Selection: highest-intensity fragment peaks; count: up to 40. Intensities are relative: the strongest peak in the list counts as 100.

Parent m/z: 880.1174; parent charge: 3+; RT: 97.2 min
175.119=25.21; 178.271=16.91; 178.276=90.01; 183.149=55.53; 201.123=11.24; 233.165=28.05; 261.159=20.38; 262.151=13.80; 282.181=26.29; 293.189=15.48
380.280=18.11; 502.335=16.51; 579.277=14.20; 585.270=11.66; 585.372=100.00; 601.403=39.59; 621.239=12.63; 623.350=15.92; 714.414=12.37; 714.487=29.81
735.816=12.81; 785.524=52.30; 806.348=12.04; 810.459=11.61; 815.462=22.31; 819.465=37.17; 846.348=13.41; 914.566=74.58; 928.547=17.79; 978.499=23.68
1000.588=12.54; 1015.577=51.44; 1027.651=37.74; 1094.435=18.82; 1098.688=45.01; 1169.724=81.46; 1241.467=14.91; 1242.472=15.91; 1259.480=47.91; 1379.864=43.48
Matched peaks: 175.119 y(1), 502.335 y(4), 601.403 y(5), 714.487 y(6), 785.524 y(7), 914.566 y(8), 1027.651 y(9), 1098.688 y(10), 1169.724 y(11), 585.372 y(11)++, 1379.864 y(13), 261.159 b(2), 1259.480 b(10), 846.348 b(7)-H2O, 1094.435 b(9)-H2O, 1241.467 b(10)-H2O, 233.165 a(2), 201.123 int. VT, 282.181 int. PIA, 1242.472 b(10)-H2O M+1
Match: FLEEDTEM[Oxidation]TM[Oxidation]PIAAIEALVTLLR [confident]
PTMs: oxidation on M8 and oxidation on M10
Formula: C116H192N26O39S2
Calculated mass: 2637.3281 Da
Precursor neutral mass: 2637.330 Da
Residues whose order the peaks leave open: F1-L2, E3-M10, P11-I12, T20-L22

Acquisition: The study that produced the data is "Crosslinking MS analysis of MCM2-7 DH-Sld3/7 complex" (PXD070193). The sample was obtained from Saccharomyces cerevisiae. Proteolysis was carried out with trypsin. Instrument: Orbitrap Fusion Lumos.